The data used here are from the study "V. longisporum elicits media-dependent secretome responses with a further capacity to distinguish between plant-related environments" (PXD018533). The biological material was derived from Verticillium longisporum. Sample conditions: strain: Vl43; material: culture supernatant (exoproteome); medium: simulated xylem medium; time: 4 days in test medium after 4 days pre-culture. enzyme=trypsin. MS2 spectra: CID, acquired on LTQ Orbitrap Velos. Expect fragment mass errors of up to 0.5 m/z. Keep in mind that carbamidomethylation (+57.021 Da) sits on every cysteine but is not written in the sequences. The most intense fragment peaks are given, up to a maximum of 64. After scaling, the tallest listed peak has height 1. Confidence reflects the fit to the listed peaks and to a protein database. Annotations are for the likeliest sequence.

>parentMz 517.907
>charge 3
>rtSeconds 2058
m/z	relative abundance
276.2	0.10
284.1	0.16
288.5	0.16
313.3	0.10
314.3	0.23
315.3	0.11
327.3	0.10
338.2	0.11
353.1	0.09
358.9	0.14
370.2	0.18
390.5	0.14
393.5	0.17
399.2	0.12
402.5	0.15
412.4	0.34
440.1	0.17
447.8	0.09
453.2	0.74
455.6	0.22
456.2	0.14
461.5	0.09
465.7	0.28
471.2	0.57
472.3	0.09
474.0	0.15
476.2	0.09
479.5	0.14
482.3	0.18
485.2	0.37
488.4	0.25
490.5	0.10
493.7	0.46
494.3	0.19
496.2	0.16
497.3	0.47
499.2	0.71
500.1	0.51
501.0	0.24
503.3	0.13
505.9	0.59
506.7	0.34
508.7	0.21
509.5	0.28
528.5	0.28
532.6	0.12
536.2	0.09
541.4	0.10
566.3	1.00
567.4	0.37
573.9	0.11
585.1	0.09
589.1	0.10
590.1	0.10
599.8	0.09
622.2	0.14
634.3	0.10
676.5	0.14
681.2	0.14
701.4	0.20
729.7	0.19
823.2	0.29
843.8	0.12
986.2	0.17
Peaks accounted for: y2 +YR = 338.2; y3 +D = 453.2; y4 +L = 566.3; y8++ = 528.5; b5 = 497.3; b8 +PDN = 823.2; b8++ = 412.4; b9++ +Y = 493.7; y4 isotope = 567.4
Leading candidate: SPPTNPDNYLDYR 0.99
Explained intensity: 28%
Cleavages seen: 5 of 12
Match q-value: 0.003
Precursor neutral mass: 1550.699 Da
Residues the ladder does not order: S1-N5, P6-N8, Y12-R13